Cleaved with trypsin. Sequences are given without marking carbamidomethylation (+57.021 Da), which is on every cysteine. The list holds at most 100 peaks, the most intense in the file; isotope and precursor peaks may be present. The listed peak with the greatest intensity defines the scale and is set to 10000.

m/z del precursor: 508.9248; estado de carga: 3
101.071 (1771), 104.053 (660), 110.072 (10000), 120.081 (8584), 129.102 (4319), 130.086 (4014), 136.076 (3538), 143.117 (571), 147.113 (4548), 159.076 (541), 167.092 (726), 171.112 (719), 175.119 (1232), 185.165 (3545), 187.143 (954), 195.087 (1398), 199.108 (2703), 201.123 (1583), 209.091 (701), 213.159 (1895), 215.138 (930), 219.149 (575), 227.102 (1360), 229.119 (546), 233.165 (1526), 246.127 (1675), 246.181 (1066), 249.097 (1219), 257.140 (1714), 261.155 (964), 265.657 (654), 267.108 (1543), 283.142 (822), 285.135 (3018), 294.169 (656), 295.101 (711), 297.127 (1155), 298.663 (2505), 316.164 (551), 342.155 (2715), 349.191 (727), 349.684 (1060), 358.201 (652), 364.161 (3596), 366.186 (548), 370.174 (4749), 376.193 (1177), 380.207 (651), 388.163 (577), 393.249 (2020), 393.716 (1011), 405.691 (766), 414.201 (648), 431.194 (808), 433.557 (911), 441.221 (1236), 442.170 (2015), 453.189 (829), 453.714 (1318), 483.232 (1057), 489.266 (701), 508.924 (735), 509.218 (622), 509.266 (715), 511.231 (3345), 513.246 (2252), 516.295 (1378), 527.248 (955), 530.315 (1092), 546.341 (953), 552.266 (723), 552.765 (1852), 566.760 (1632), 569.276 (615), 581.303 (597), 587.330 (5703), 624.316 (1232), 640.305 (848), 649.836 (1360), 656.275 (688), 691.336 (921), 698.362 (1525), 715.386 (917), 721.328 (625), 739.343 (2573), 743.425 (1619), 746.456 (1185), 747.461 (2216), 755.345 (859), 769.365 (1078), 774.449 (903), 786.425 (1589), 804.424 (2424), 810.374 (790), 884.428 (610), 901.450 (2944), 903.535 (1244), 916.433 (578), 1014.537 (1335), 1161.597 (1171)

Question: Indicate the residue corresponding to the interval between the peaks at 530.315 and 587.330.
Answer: Spacing 57.015 -> glycine (G), residue mass 57.021.

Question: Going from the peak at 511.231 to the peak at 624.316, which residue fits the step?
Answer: Observed 113.085, residue mass 113.084, matched to leucine or isoleucine (L/I).

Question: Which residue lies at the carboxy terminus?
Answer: K = lysine.

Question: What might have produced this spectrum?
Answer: PEHFLDAQGHFVK, probability 99%

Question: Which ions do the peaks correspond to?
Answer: y1 = 147.113; y2 = 246.181; y3 = 393.249; y4 = 530.315; y4^2 = 265.657; y5 = 587.330; y5^2 = 294.169; y6 = 715.386; y6^2 = 358.201; y7 = 786.425; y7^2 = 393.716; y8 = 901.450; y9 = 1014.537; y10 = 1161.597; y10^2 = 581.303; y11^2 = 649.836; y11^3 = 433.557; b2 = 227.102; b3 = 364.161; b4 = 511.231; b5 = 624.316; b6 = 739.343; b6^2 = 370.174; b7 = 810.374; b7^2 = 405.691; b10^2 = 566.760; b11^2 = 640.305; y1-H2O = 129.102; y1-NH3 = 130.086; y4-NH3^2 = 257.140; y6-NH3 = 698.362; y6-NH3^2 = 349.684; y8-NH3 = 884.428; b2-H2O = 209.091; b6-H2O = 721.328; a2 = 199.108; a4 = 483.232; parent^3 = 508.924; int(GH-CO) = 167.092; int(GH) = 195.087; int(LD-CO) = 201.123; int(LD) = 229.119; int(EH-H2O) = 249.097; int(EH) = 267.108; int(HF) = 285.135; int(GHF) = 342.155; int(GHFV) = 441.221; int(HFLD) = 513.246; immonium Q = 101.071; immonium H = 110.072; immonium F = 120.081